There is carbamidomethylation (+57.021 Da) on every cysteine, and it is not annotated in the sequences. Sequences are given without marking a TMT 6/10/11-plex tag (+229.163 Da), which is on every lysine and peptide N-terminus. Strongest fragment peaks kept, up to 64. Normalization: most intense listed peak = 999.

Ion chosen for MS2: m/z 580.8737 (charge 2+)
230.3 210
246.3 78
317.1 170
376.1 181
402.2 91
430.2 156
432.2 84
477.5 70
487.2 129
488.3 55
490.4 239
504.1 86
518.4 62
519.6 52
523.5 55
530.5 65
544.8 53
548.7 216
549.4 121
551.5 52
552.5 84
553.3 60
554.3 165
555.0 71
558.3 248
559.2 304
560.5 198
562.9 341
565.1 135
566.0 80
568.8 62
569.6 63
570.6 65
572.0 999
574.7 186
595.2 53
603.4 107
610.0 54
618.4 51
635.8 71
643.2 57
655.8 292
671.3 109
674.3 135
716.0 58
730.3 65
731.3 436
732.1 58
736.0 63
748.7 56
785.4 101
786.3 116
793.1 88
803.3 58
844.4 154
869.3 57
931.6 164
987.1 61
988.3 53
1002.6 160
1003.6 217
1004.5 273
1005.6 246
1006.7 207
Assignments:
317.1 b1
376.1 y1
402.2 a2
430.2 b2
487.2 b3
488.3 b3 iso1
558.3 b4
572.0 p-H2O^2
671.3 b5
674.3 y4
731.3 y5
732.1 y5 iso1
785.4 b6
844.4 y6
Possible peptides:
#1 SIGALNK | 0.50
#2 SLGAINK | 0.50
These differ only by I and L, which have the same mass.
Neutral mass: 1159.733 Da

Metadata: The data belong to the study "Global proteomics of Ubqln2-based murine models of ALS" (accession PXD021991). Species in the dataset: Homo sapiens and Mus musculus. Conditions of this sample: material: hippocampus; tmt channels: Ubqln2 knockout and wild type littermates mixed; method: TMT10-plex SPS-MS3, Orbitrap Fusion; fraction: 3. Proteolysis: trypsin. Fragmentation was carried out by CID. The fragment scans are low resolution (about ±0.5 m/z).